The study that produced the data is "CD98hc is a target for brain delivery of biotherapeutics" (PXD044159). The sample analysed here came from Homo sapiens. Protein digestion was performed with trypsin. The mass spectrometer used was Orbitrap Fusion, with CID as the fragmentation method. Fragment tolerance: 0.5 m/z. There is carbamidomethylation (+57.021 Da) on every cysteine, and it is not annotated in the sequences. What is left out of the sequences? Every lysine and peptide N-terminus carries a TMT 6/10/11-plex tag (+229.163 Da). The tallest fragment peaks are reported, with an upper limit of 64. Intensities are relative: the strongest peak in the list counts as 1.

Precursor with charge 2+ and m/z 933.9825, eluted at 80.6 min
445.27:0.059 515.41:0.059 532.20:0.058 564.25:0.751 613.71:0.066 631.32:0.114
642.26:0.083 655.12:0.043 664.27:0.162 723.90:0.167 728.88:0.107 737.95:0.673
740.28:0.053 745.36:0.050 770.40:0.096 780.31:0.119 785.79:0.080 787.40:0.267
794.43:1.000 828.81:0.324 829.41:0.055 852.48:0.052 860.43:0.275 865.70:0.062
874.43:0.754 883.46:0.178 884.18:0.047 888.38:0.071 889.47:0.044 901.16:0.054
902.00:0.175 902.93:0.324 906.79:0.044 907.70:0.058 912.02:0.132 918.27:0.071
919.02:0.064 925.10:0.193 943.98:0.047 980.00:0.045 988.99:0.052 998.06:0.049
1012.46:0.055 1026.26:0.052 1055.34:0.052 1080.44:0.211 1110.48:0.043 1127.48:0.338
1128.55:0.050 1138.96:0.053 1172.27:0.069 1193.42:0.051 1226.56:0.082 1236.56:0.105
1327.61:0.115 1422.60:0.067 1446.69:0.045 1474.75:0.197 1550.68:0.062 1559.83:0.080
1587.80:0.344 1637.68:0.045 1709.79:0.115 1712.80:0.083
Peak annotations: 740.28 -> y6, 1080.44 -> y10, 1236.56 -> y11, 1422.60 -> y13, 1550.68 -> y14, 445.27 -> b2, 532.20 -> b3, 631.32 -> b4, 787.40 -> b5, 1012.46 -> b8, 1127.48 -> b9, 564.25 -> b9(2+), 1226.56 -> b10, 1327.61 -> b11, 664.27 -> b11(2+), 1474.75 -> b12, 737.95 -> b12(2+), 1587.80 -> b13, 794.43 -> b13(2+), 874.43 -> b14(2+), 770.40 -> b5-NH3, 1110.48 -> b9-NH3, 728.88 -> b12-H2O(2+), 1446.69 -> a12, 1559.83 -> a13, 925.10 -> precursor-H2O(2+), 1128.55 -> b9 M+1
Possible identities:
  SQSVRPGADVTFICT (prob. 0.99)
Mods: only the fixed ones
Formula: C77[13C]4H132N21[15N]O26S
Protein match: Basement membrane-specific heparan sulfate proteoglycan core protein (HSPG2, P98160)
Taxon: Homo sapiens
Neutral mass: 1865.950 Da
Order not shown by the fragments: P6-A8